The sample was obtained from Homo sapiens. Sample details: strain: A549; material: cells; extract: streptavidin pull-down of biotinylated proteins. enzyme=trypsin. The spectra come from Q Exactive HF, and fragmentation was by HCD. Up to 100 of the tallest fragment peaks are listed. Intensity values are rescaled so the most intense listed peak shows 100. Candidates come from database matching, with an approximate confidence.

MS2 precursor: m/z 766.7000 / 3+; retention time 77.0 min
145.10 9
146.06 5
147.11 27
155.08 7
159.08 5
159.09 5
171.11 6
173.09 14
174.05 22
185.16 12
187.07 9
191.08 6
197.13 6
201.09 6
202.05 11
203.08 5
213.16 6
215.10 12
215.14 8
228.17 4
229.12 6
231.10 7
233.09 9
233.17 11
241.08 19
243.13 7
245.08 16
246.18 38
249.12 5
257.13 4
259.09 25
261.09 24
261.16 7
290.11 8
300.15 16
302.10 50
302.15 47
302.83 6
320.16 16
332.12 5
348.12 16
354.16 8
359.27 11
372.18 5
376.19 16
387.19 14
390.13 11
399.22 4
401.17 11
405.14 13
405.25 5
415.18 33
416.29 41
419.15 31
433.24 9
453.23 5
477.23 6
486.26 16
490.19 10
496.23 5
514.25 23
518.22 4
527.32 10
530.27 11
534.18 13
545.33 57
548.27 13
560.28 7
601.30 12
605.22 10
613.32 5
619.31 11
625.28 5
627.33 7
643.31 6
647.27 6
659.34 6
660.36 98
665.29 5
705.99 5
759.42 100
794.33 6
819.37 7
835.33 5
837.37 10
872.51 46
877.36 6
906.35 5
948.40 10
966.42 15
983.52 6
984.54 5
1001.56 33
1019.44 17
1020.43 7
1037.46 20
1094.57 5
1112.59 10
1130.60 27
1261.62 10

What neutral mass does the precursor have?
That works out to 2297.078 Da: (m/z − 1.00728) × 3.

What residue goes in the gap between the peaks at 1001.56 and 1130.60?
It works out to 129.04, which fits glutamate (E) (residue mass 129.04).

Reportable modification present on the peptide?
Yes. Reportable: dioxidation on W7.

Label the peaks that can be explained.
{"145.10": "a2", "147.11": "y1", "155.08": "b2-H2O", "159.08": "internal DA-CO", "159.09": "imm(W)", "171.11": "internal GL", "173.09": "b2", "185.16": "internal LV-CO", "187.07": "internal DA", "201.09": "internal EA", "203.08": "internal AM", "213.16": "internal LV", "215.10": "internal VD", "215.14": "internal EL-CO", "228.17": "y2-H2O", "229.12": "internal LD", "231.10": "internal EE-CO", "233.09": "internal ME-CO", "233.17": "internal FL-CO", "241.08": "internal EE-H2O", "243.13": "internal EL", "245.08": "internal DE", "246.18": "y2", "249.12": "internal TF", "259.09": "internal EE", "261.09": "internal ME", "261.16": "internal FL", "290.11": "internal AW(+31.99)", "300.15": "internal LDA", "302.10": "internal DEG", "302.15": "b3-H2O", "320.16": "b3", "332.12": "internal EAM", "348.12": "internal W(+31.99)E", "354.16": "internal EEL-H2O", "359.27": "y3", "372.18": "internal EEL", "376.19": "internal FLD", "390.13": "internal MEE", "399.22": "internal EGLV", "401.17": "internal VDEG", "405.14": "internal DAW(+31.99)", "405.25": "a4", "415.18": "internal DEGL", "416.29": "y4", "419.15": "internal AW(+31.99)E", "433.24": "b4", "477.23": "internal TFLD", "490.19": "internal AW(+31.99)EA", "518.22": "internal LDAW(+31.99)", "527.32": "y5-H2O", "530.27": "b5-H2O", "534.18": "internal DAW(+31.99)E", "545.33": "y5", "548.27": "b5", "601.30": "b6-H2O", "619.31": "b6", "660.36": "y6", "759.42": "y7", "819.37": "b7-H2O", "837.37": "b7", "872.51": "y8", "948.40": "b8-H2O", "966.42": "b8", "1001.56": "y9", "1019.44": "b9-H2O", "1037.46": "b9", "1112.59": "y10-H2O", "1130.60": "y10", "1261.62": "y11"}

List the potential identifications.
ATFLDAW(+31.99)EAMEELVDEGLVK
Estimated probability: 90%

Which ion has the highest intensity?
The peak at m/z 759.42 comes from y7, that is, the last 7 residues (VDEGLVK), charge 1+.

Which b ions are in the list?
b2, b3, b4, b5, b6, b7, b8 and b9.

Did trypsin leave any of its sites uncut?
The peptide contains none.